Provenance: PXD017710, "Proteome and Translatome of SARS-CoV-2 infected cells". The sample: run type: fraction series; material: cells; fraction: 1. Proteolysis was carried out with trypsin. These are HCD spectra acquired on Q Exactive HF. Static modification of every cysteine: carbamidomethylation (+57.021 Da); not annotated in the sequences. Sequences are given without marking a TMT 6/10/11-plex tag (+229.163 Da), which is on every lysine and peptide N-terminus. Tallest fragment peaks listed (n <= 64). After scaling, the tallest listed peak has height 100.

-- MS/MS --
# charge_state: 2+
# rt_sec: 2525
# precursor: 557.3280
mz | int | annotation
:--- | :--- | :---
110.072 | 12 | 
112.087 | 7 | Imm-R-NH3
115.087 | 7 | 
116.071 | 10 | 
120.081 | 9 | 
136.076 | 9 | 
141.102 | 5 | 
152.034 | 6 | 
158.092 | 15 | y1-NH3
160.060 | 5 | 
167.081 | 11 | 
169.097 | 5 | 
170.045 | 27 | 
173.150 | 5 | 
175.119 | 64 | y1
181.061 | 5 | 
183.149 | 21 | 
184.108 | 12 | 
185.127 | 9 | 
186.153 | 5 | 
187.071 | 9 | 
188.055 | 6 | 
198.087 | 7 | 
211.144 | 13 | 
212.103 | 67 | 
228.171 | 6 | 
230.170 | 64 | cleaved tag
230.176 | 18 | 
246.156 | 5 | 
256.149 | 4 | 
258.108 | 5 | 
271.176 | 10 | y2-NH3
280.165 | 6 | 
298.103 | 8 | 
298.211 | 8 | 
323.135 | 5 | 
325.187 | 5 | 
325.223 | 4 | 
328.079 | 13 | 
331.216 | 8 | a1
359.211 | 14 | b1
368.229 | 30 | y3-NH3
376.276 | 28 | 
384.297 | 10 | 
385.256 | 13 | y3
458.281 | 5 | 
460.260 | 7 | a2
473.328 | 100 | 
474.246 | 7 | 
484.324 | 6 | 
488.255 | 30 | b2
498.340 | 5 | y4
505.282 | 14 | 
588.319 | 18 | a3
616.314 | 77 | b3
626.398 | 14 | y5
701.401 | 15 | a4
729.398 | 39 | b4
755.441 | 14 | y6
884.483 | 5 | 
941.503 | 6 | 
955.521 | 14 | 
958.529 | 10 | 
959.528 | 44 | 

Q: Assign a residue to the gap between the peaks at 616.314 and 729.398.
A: Taking the difference yields 113.084, in agreement with leucine or isoleucine (L/I), residue mass 113.084.

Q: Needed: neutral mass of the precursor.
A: 1112.641 Da, from (m/z − 1.00728) × 2.

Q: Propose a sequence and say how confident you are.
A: EEQLPLR (0.98)

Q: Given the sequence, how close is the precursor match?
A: Error in ppm: +2.0 (calculated m/z 557.3269).

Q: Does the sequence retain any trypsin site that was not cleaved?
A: No missed cleavages.